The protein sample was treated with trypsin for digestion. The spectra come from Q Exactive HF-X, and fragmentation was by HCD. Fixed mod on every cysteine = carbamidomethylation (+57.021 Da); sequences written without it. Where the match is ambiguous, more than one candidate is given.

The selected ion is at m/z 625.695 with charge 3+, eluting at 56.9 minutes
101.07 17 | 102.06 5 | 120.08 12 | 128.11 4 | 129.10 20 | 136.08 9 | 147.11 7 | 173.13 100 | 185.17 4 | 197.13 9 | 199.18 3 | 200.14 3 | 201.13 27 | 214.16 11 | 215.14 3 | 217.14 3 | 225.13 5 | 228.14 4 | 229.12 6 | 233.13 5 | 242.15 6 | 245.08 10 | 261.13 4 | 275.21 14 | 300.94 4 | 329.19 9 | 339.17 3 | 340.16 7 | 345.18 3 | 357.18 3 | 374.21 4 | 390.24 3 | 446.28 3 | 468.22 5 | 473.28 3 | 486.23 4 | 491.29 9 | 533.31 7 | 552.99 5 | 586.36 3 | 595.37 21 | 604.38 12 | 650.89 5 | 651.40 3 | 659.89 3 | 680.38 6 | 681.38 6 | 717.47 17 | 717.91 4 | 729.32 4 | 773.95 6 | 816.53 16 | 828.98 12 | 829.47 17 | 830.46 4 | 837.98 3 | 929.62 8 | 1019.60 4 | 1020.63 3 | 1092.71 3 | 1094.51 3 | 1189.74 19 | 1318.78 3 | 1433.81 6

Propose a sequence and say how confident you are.
1. TVQLDEPYLVLLTDKK (very strong)

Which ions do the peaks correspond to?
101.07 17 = Imm-Q | 102.06 5 = Imm-E | 120.08 12 = unknown | 128.11 4 = unknown | 129.10 20 = y1-H2O | 136.08 9 = Imm-Y | 147.11 7 = y1 | 173.13 100 = a2 | 185.17 4 = unknown | 197.13 9 = internal LT-H2O | 199.18 3 = unknown | 200.14 3 = internal VQ-CO | 201.13 27 = b2 | 214.16 11 = internal QL-CO | 215.14 3 = internal LT | 217.14 3 = unknown | 225.13 5 = unknown | 228.14 4 = internal VQ | 229.12 6 = internal LD | 233.13 5 = internal PY-CO | 242.15 6 = internal QL | 245.08 10 = internal DE | 261.13 4 = internal PY | 275.21 14 = y2 | 300.94 4 = unknown | 329.19 9 = b3 | 339.17 3 = unknown | 340.16 7 = unknown | 345.18 3 = internal TDK | 357.18 3 = internal QLD | 374.21 4 = internal PYL | 390.24 3 = y3 | 446.28 3 = unknown | 468.22 5 = unknown | 473.28 3 = y4-H2O | 486.23 4 = internal QLDE | 491.29 9 = y4 | 533.31 7 = unknown | 552.99 5 = unknown | 586.36 3 = y5-H2O | 595.37 21 = y10 2+ | 604.38 12 = y5 | 650.89 5 = y11-H2O 2+ | 651.40 3 = unknown | 659.89 3 = y11 2+ | 680.38 6 = unknown | 681.38 6 = unknown | 717.47 17 = y6 | 717.91 4 = unknown | 729.32 4 = unknown | 773.95 6 = y13 2+ | 816.53 16 = y7 | 828.98 12 = y14-H2O 2+ | 829.47 17 = y14-NH3 2+ | 830.46 4 = unknown | 837.98 3 = y14 2+ | 929.62 8 = y8 | 1019.60 4 = unknown | 1020.63 3 = unknown | 1092.71 3 = unknown | 1094.51 3 = unknown | 1189.74 19 = y10 | 1318.78 3 = y11 | 1433.81 6 = y12

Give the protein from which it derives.
5-methyltetrahydropteroyltriglutamate--homocysteine methyltransferase (metE, A0A1D2LUW5, Brochothrix thermosphacta), residues 201 to 216.